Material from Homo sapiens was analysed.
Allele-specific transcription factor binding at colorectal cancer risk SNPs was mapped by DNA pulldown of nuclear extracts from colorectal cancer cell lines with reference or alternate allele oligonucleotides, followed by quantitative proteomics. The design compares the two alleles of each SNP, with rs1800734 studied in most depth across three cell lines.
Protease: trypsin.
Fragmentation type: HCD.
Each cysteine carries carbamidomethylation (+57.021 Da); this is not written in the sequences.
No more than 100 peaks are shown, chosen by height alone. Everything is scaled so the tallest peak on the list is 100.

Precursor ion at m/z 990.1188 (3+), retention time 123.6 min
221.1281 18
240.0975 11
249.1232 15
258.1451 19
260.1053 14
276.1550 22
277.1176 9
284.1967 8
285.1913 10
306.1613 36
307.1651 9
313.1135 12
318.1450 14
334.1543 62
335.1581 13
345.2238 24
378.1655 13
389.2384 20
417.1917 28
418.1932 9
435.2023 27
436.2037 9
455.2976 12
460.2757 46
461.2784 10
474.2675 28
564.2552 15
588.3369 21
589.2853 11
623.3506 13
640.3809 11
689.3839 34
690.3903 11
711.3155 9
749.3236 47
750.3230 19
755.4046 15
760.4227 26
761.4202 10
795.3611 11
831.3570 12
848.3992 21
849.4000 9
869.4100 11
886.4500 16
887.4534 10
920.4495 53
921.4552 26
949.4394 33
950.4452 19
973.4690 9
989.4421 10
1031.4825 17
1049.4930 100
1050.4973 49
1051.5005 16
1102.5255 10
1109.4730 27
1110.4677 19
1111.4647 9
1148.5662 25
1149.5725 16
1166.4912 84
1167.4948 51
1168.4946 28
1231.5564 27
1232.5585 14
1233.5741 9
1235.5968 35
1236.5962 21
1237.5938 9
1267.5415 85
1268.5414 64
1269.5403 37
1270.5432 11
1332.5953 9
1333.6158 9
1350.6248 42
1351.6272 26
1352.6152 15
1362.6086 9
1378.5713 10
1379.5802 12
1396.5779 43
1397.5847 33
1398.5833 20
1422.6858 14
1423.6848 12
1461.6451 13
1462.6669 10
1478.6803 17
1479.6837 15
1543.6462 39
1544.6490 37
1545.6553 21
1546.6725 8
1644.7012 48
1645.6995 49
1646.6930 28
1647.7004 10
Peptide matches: {"(carb)-AVIKNADMSEEMQQDSVECATQALEK": "95%"}
Calculated monoisotopic mass: 2967.3260 Da; Precursor mass error: +2.9 ppm; Bond coverage: 20 of 25; Measured neutral mass: 2967.335 Da; Stretches of unproven order: A1-K4, N5-A6, E25-K26
What each peak is: y2-H2O (258.1451) | MQ internal (260.1053) | y2 (276.1550) | y3 (389.2384) | b4 (455.2976) | y4 (460.2757) | y4 iso1 (461.2784) | y5 (588.3369) | b6-NH3 (623.3506) | b6 (640.3809) | y6 (689.3839) | y6 iso1 (690.3903) | b7 (755.4046) | y7 (760.4227) | y7 iso1 (761.4202) | y14-NH3++ (795.3611) | b8 (886.4500) | b8 iso1 (887.4534) | y8 (920.4495) | y8 iso1 (921.4552) | b9 (973.4690) | y9-H2O (1031.4825) | y9 (1049.4930) | y9 iso1 (1050.4973) | y9 iso2 (1051.5005) | b10 (1102.5255) | y10 (1148.5662) | y10 iso1 (1149.5725) | b11 (1231.5564) | b11 iso1 (1232.5585) | y11 (1235.5968) | y11 iso1 (1236.5962) | y11 iso2 (1237.5938) | y12-H2O (1332.5953) | y12-NH3 (1333.6158) | y12 (1350.6248) | y12 iso1 (1351.6272) | b12 (1362.6086) | y13-NH3 (1461.6451) | y13 (1478.6803) | y13 iso1 (1479.6837)